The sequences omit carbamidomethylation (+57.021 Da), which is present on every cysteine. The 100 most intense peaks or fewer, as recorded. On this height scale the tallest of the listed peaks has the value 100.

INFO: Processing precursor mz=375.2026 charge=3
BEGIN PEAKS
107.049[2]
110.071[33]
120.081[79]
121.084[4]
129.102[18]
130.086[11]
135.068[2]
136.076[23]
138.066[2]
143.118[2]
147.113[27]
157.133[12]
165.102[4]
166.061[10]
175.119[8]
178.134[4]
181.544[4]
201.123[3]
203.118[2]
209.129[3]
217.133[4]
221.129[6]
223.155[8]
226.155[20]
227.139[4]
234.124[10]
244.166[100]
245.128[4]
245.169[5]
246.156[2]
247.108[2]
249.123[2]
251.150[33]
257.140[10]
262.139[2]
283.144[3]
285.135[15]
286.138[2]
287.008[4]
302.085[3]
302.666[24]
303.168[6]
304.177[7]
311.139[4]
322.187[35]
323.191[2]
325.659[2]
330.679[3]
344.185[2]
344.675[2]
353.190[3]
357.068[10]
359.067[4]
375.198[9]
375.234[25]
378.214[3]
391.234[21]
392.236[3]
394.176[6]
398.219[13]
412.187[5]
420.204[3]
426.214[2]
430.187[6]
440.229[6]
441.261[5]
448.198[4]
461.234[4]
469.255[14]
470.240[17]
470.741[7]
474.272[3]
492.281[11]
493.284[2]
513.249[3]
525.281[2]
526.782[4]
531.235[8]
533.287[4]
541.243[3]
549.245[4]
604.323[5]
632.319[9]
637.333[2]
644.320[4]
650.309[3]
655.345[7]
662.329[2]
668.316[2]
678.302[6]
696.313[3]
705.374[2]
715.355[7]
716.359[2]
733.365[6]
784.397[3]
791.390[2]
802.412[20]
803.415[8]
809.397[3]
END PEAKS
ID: ALHFYTFPK
How sure: secure
Modified residues: none; Formula: C57H78N12O12; Explained intensity: 75%; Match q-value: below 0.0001; Source protein: THAP domain-containing protein 11 (THAP11, Q96EK4); Protein's organism: Homo sapiens
Explained peaks: 147.11: y1, 244.17: y2, 391.23: y3, 492.28: y4, 655.35: y5, 802.41: y6, 470.24: y7^2+, 526.78: y8^2+, 322.19: b3, 469.26: b4, 632.32: b5, 733.37: b6, 129.10: y1-18, 130.09: y1-17, 226.16: y2-18, 227.14: y2-17, 474.27: y4-18, 637.33: y5-18, 784.40: y6-18, 461.23: y7-18^2+, 304.18: b3-18, 715.36: b6-18, 157.13: a2, 441.26: a4, 604.32: a5, 705.37: a6, 217.13: internal FP-28, 221.13: internal TF-28, 223.16: internal LH-28, 245.13: internal FP, 249.12: internal TF, 251.15: internal LH, 257.14: internal HF-28, 283.14: internal FY-28, 285.14: internal HF, 311.14: internal FY, 394.18: internal FYT-18, 398.22: internal LHF, 412.19: internal FYT, 448.20: internal HFY, 549.25: internal HFYT, 110.07: H immonium, 120.08: F immonium, 136.08: Y immonium, 121.08: F immonium iso1, 245.17: y2 iso1, 286.14: internal HF iso1, 323.19: b3 iso1, 392.24: y3 iso1, 470.74: y7^2+ iso1, 493.28: y4 iso1, 716.36: b6-18 iso1, 803.42: y6 iso1

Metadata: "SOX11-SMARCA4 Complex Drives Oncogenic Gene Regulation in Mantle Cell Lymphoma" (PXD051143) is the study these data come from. Source species: Homo sapiens. Experimental condition: strain: JVM2; material: nuclear protein extract; genotype: BioID2-SOX11 fusion; treatment: doxycycline 0.1 ug/mL and biotin 50 uM; time: 24 h; extract: streptavidin pull-down of biotinylated proteins. The digestion used trypsin. The mass spectrometer used was Orbitrap Fusion Lumos, with HCD as the fragmentation method.